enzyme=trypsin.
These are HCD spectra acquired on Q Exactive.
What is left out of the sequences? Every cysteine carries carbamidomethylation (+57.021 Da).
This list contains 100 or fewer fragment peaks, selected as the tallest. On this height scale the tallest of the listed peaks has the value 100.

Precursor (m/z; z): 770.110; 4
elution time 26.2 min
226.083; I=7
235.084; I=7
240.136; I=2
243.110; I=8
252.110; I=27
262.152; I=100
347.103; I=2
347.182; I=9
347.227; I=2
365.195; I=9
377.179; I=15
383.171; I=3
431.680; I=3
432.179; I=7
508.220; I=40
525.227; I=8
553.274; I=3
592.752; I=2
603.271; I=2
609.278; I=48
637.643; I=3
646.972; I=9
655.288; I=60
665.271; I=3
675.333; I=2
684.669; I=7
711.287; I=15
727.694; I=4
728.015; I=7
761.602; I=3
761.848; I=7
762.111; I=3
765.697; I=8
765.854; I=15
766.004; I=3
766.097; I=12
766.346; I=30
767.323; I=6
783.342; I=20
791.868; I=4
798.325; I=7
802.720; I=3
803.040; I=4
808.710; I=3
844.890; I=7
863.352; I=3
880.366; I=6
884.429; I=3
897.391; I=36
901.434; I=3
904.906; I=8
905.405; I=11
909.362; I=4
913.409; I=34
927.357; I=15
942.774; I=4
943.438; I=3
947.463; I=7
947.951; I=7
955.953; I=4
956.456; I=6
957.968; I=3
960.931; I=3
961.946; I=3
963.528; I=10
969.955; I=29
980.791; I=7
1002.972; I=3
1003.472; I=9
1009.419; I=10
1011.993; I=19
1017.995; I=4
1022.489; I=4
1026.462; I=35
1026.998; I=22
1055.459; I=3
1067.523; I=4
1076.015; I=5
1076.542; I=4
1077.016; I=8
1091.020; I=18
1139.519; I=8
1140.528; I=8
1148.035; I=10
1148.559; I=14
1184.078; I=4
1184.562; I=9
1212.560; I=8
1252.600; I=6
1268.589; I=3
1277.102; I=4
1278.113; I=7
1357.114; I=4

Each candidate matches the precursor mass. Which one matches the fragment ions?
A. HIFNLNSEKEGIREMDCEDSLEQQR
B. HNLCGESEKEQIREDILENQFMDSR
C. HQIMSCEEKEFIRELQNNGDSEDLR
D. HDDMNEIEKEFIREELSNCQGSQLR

B, i.e. HNLCGESEKEQIREDILENQFMDSR. Series b and y, matched ions: 2 for A, 31 for B, 3 for C and 1 for D.

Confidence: firm, 99%
Interpreted peaks:
235.08 → b2-NH3+
243.11 → internal NQ
252.11 → b2+
262.15 → y2+
347.10 → internal CGE
347.18 → b3-H2O+
365.20 → b3+
377.18 → y3+
383.17 → y6-H2O++
508.22 → y4+
525.23 → b4+
592.75 → b10++
609.28 → b15+++
646.97 → b16+++
655.29 → y5+
684.67 → b17+++
711.29 → b6+
765.70 → b19+++
765.85 → precursor-NH3++++
783.34 → y6+
798.33 → b7+
880.37 → y7-NH3+
897.39 → y7+
904.91 → b15-NH3++
905.41 → b15-NH3++ iso1
909.36 → b8-H2O+
913.41 → b15++
927.36 → b8+
942.77 → y23+++
947.46 → y15++
969.96 → b16++
980.79 → y24+++
1002.97 → y16-H2O++
1003.47 → y16-NH3++
1009.42 → y8-NH3+
1011.99 → y16++
1018.00 → b17-NH3++
1055.46 → b9+
1067.52 → y17-NH3++
1091.02 → b18++
1139.52 → y9+
1140.53 → y9+ iso1
1148.04 → b19++
1184.08 → y19++
1252.60 → y10+
1268.59 → y21-NH3++
1277.10 → y21++
1357.11 → y22++